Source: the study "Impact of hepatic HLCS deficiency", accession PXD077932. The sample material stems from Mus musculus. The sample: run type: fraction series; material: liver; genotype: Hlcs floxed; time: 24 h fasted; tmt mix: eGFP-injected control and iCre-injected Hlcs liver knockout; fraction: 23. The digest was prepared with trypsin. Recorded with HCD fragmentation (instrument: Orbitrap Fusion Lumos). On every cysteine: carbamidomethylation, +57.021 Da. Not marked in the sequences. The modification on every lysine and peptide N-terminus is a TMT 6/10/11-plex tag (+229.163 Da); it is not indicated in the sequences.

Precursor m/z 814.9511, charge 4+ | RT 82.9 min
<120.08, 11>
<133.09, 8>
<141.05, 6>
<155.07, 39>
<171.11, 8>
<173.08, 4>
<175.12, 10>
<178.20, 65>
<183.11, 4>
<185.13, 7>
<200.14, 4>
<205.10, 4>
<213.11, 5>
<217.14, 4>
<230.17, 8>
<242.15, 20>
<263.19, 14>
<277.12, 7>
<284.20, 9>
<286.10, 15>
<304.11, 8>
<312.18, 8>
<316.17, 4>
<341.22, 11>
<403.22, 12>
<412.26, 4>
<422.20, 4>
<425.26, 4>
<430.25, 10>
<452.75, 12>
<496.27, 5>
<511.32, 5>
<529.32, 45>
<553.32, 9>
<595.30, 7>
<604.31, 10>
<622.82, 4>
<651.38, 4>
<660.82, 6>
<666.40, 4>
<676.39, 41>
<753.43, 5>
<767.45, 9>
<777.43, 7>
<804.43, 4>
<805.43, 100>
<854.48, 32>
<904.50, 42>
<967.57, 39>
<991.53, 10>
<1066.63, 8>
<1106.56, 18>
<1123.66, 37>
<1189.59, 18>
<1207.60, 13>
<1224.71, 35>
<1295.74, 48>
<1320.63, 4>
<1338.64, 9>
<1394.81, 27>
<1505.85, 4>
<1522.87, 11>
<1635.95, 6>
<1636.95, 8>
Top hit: EAVFEVSDTMIAVLQVATGVISTLQIHR
Probability: 99%
PTMs: only the fixed ones
Calculated mass: 3255.7740 Da
Precursor mass error: +0.4 ppm
Explained intensity: 76%
Bond coverage: 24 of 27
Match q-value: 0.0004
Taxon: Mus musculus
Marked peaks: imm F 120.08 | AV internal 171.11 | y1 175.12 | IA internal 185.13 | intact tag 230.17 | LQ internal 242.15 | FE internal 277.12 | IAV internal 284.20 | SDT-H2O internal 286.10 | SDT internal 304.11 | y2 312.18 | MIA internal 316.17 | VLQ internal 341.22 | AVLQ internal 412.26 | y3 425.26 | b2 430.25 | b3 529.32 | y4 553.32 | y5 666.40 | b4 676.39 | y14-NH3++ 753.43 | y6 767.45 | a5 777.43 | b5 805.43 | y7 854.48 | b6 904.50 | y8 967.57 | b7 991.53 | y9 1066.63 | b8 1106.56 | y10 1123.66 | b9-H2O 1189.59 | b9 1207.60 | y11 1224.71 | y12 1295.74 | b10-H2O 1320.63 | b10 1338.64 | y13 1394.81 | y14-NH3 1505.85 | y14 1522.87 | y15 1635.95 | y15 13C 1636.95